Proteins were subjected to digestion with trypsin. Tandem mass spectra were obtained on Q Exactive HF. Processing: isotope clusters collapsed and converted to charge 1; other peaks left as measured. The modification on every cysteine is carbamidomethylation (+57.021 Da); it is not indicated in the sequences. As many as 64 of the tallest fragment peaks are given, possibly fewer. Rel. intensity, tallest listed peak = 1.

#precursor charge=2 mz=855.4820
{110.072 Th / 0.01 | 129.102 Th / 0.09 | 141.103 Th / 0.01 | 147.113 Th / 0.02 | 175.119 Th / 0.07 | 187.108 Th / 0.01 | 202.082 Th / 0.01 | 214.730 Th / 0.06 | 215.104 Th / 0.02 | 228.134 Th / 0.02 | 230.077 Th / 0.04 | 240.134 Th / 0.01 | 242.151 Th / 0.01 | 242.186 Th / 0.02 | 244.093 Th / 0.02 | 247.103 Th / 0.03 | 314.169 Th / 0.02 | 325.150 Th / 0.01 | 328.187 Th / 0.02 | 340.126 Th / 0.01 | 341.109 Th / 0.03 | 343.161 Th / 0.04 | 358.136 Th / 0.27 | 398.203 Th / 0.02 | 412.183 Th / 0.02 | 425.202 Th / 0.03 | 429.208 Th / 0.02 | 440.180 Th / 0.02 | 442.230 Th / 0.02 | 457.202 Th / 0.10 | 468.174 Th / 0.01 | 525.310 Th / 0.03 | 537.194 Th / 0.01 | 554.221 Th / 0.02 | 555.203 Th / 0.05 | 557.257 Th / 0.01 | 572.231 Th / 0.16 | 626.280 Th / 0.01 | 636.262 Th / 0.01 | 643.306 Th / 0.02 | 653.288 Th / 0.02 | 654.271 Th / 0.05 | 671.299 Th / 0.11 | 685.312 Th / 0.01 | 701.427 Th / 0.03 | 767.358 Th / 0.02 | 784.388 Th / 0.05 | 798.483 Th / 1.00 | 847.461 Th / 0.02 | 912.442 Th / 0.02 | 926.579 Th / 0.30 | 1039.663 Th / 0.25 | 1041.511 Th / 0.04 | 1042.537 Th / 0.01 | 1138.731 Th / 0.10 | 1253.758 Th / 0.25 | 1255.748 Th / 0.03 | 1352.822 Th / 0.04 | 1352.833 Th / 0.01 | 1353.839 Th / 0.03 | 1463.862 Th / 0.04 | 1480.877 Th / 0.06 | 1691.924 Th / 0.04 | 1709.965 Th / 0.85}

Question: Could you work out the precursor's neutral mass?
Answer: 1708.949 Da, calculated as (m/z − 1.00728) × 2.

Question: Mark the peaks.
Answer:
m/z 175.119: y1 +R
m/z 701.427: y7
m/z 798.483: y8 +P
m/z 926.579: y9 +K
m/z 1039.663: y10 +L
m/z 1138.731: y11 +V
m/z 1253.758: y12 +D
m/z 1352.822: y13 +V
m/z 1480.877: y14 +Q
m/z 230.077: b2 +ND
m/z 358.136: b3 +Q
m/z 457.202: b4 +V
m/z 572.231: b5 +D
m/z 671.299: b6 +V
m/z 784.388: b7 +L
m/z 1463.862: y14-NH3
m/z 340.126: b3-H2O
m/z 341.109: b3-NH3
m/z 440.180: b4-NH3
m/z 554.221: b5-H2O
m/z 555.203: b5-NH3
m/z 653.288: b6-H2O
m/z 654.271: b6-NH3
m/z 767.358: b7-NH3
m/z 202.082: a2
m/z 429.208: a4
m/z 643.306: a6
m/z 1709.965: parent
m/z 187.108: int. VD-CO
m/z 215.104: int. VD
m/z 228.134: int. QV
m/z 242.186: int. LK
m/z 244.093: int. DQ
m/z 314.169: int. VDV
m/z 328.187: int. DVL
m/z 343.161: int. DQV
m/z 398.203: int. PGATA
m/z 442.230: int. QVDV

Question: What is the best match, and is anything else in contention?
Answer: NDQVDVLKPGATAILR [99%]

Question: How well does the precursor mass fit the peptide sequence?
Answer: Compared with the calculated m/z (855.4809), the error amounts to +1.3 ppm.

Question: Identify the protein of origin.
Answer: Single-stranded DNA binding protein Ssb-like OB fold domain-containing protein (LOC100822424, I1HDQ6), residues 80 to 95.

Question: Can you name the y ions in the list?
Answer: y1, y7, y8, y9, y10, y11, y12, y13 and y14.

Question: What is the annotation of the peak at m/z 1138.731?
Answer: Ion y11 is the peak at m/z 1138.731: the last 11 residues (VLKPGATAILR), charge 1+.